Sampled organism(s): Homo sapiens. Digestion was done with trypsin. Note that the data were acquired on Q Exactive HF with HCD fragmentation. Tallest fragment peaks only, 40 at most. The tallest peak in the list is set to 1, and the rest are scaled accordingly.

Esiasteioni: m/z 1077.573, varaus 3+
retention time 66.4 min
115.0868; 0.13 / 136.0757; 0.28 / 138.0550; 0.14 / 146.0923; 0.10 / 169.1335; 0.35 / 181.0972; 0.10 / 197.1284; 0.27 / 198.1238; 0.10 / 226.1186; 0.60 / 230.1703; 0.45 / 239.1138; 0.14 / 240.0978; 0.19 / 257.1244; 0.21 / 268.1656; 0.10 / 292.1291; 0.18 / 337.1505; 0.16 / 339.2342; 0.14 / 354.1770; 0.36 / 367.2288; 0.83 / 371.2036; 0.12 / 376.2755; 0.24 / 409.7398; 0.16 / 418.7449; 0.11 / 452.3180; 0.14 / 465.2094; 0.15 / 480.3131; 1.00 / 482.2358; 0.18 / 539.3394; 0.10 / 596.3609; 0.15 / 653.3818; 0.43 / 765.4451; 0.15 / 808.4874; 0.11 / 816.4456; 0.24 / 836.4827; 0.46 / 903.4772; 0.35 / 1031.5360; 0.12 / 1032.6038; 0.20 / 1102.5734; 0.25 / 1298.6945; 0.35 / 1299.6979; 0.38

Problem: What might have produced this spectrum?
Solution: (+229.16)-HIPTSAPVYQQPQQQPVAQSYGGYK(+229.16)
How sure: 0.99

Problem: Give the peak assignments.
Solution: 376.2755 y1 | 539.3394 y2 | 596.3609 y3 | 653.3818 y4 | 816.4456 y5 | 903.4772 y6 | 1031.5360 y7 | 1102.5734 y8 | 1298.6945 y10 | 367.2288 b1 | 480.3131 b2 | 765.4451 b5 | 836.4827 b6 | 418.7449 b6++ | 1032.6038 b8 | 409.7398 b6-H2O++ | 339.2342 a1 | 452.3180 a2 | 808.4874 a6 | 169.1335 PV-CO internal | 197.1284 PV internal | 198.1238 QP-CO internal | 226.1186 QP internal | 257.1244 QQ internal | 268.1656 APV internal | 292.1291 YQ internal | 354.1770 QQP internal | 482.2358 QQPQ internal | 136.0757 immonium Y | 230.1703 tag ion | 1299.6979 y10 iso1

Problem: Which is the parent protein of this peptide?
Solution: LIM and SH3 domain protein 1 (LASP1, Q14847), residues 163 to 187.